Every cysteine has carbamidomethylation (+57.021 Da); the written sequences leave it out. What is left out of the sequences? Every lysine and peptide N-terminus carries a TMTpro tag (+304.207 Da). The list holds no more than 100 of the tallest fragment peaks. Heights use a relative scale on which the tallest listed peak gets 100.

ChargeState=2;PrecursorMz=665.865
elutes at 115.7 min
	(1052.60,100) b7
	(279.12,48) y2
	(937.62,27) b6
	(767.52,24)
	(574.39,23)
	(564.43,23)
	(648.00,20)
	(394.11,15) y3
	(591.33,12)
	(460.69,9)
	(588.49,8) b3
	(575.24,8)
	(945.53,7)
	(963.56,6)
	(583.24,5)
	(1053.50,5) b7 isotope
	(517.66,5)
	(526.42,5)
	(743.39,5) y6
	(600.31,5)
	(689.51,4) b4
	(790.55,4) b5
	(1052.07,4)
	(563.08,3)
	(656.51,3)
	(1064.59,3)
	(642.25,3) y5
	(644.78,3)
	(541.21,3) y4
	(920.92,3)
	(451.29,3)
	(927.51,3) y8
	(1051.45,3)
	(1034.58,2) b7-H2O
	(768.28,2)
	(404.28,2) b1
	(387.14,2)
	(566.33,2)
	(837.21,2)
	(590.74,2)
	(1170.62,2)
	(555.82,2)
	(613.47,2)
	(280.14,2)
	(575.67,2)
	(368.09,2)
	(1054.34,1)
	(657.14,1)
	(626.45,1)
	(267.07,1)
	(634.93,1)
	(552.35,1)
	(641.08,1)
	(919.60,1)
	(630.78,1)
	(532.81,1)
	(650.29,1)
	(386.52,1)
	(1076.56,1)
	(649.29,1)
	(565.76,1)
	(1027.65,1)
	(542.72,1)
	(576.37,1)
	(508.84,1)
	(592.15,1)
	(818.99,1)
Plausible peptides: {"VLATTFDPY": "99%"}
Elemental formula: C57[13C]7H96N10[15N]2O18
Calculated monoisotopic mass: 1329.7141 Da
Intensity explained: 51%
Cleavages seen: 6 of 8
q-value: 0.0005
Protein's organism: Mus musculus
Peptide ends: one end was not made by the enzyme
Order taken from the database: L2-A3, P8-Y9

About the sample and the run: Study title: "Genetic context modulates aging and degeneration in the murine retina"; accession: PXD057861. In terms of species, the sample is from Mus musculus. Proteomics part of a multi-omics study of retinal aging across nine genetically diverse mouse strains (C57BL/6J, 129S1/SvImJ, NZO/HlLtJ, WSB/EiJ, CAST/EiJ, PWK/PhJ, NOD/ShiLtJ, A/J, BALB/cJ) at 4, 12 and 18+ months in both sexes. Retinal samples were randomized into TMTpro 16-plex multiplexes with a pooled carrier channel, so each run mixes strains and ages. Experimental condition: material: retina; mixed conditions: nine mouse strains at 4, 12 and 18 months, both sexes, plus pooled carrier channel. Digestion enzyme: trypsin. The peptide ions were fragmented by CID; the mass spectrometer was Orbitrap Eclipse. Fragment masses are of low resolution, good to about 0.5 m/z.